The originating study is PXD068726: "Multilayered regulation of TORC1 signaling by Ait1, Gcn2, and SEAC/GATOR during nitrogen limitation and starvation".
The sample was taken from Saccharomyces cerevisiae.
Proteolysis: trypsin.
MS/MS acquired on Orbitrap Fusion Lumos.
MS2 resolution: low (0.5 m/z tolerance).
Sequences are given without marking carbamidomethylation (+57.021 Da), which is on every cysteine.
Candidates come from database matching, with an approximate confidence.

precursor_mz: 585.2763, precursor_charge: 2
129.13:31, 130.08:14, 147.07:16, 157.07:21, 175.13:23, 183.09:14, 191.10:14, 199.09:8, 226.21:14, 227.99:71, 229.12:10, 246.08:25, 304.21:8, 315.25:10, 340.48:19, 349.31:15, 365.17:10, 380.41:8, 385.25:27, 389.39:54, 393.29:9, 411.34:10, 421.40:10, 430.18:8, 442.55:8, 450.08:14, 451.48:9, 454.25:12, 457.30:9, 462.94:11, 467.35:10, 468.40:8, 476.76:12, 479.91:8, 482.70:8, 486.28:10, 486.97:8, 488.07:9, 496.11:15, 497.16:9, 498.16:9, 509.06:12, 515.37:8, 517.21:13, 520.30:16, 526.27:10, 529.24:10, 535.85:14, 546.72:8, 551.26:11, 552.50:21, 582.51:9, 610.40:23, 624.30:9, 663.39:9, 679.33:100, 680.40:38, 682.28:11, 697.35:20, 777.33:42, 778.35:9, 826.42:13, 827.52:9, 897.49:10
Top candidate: SSAFPQS(+79.97)PIR
Certainty: 99%
Runners-up: -
Chemical formula: C48H77N14O18P; Calculated mass: 1168.5278 Da; Precursor error: +8.8 ppm; Intensity explained: 38%; Cleavages seen: 3 of 9; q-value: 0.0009; Measured neutral mass: 1168.538 Da; Residues whose order the peaks leave open: S1-A3, P5-S7, P8-R10
Annotation: a2 at 147.07, b2-H2O or y1-H2O at 157.07, y1 or b2 at 175.13, b3 at 246.08, a4 at 365.17, y3 at 385.25, y6++ at 389.39, b4 at 393.29, y4-H3PO4 at 454.25, y7++ at 462.94, y6-H3PO4 at 679.33, y6 at 777.33, y6 isotope at 778.35, y7-H3PO4 at 826.42, y7-H3PO4 isotope at 827.52, b9-H3PO4 or y8-H3PO4 at 897.49